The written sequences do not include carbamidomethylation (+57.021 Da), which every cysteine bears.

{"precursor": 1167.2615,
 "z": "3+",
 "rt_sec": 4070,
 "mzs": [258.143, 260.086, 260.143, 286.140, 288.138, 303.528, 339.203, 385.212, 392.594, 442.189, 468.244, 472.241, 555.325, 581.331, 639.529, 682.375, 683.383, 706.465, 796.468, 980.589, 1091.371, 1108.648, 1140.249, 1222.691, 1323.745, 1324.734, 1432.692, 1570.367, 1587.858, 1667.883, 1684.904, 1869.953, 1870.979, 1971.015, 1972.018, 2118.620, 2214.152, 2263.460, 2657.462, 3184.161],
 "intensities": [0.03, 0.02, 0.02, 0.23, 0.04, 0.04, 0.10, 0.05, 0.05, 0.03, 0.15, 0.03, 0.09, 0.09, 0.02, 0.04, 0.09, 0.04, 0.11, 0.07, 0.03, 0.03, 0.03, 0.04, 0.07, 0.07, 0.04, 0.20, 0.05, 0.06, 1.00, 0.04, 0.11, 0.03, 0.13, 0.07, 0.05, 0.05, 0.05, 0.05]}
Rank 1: GDIVSNSSTSPQIEITWPTYTNQALLQGIHTK (prob. 90%)
Mods: none
Monoisotopic mass: 3498.7631 Da
Precursor mass error: -0.1 ppm
Explained intensity: 74%
Bonds covered: 15 of 31
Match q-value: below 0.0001
Precursor neutral mass: 3498.763 Da
Order not shown by the fragments: G1-I3, N6-I13, E14-I15, T19-Y20, A24-L25, G28-K32
Explained peaks:
  555.325 y5
  683.383 y6
  796.468 y7
  980.589 y9
  1108.648 y10
  1222.691 y11
  1323.745 y12
  1587.858 y14
  1684.904 y15
  1870.979 y16
  1972.018 y17
  2214.152 y19
  286.140 b3
  385.212 b4
  472.241 b5
  1667.883 y15-NH3
  258.143 a3
  339.203 internal-PQI
  468.244 internal-PQIE
  581.331 internal-PQIEI
  682.375 internal-PQIEIT

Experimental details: The sample comes from Schistosoma mansoni. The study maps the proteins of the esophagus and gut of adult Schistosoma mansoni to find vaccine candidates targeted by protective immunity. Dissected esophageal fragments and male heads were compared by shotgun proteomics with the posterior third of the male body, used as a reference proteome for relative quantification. Experimental condition: material: esophageal fragment; time: adult, 45 days after mouse infection. Proteolytic enzyme: trypsin.